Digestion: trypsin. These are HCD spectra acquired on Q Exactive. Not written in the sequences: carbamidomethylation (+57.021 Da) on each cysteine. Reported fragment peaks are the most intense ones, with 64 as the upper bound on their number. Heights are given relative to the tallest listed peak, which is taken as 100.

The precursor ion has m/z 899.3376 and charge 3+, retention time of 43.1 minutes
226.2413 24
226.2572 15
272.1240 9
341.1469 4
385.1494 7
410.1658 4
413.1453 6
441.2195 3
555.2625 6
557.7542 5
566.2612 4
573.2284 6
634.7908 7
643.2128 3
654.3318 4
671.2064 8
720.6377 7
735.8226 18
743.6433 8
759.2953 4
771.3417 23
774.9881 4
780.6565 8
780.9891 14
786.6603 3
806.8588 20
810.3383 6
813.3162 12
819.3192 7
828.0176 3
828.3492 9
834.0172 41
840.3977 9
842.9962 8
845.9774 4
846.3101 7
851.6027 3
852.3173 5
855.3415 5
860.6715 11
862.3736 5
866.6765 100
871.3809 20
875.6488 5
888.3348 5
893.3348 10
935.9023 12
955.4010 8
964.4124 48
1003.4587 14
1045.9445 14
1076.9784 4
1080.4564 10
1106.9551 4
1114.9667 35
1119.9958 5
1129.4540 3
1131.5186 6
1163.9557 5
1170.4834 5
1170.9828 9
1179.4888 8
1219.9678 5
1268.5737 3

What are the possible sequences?
AAES[+79.9663]S[+79.9663]YGEEAASDHQYGEVNHER
Estimated probability: 0.99

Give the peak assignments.
272.1240 b3, 341.1469 b4-H3PO4, 441.2195 y3, 555.2625 y4, 557.7542 y9-NH3^2, 566.2612 y9^2, 634.7908 y10^2, 654.3318 y5, 671.2064 b6-H3PO4, 735.8226 y12^2, 771.3417 y13^2, 806.8588 y14^2, 840.3977 y7, 862.3736 y15-H2O^2, 866.6765 precursor-H3PO4^3, 871.3809 y15^2, 893.3348 precursor-H2O^3, 935.9023 y16^2, 955.4010 y17-H2O^2, 964.4124 y17^2, 1003.4587 y8, 1045.9445 y18^2, 1080.4564 y19-H3PO4^2, 1131.5186 y9, 1163.9557 y20-H3PO4^2, 1268.5737 y10

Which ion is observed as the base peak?
Peak m/z 866.6765 -> precursor-H3PO4^3: the whole peptide after loss of phosphoric acid.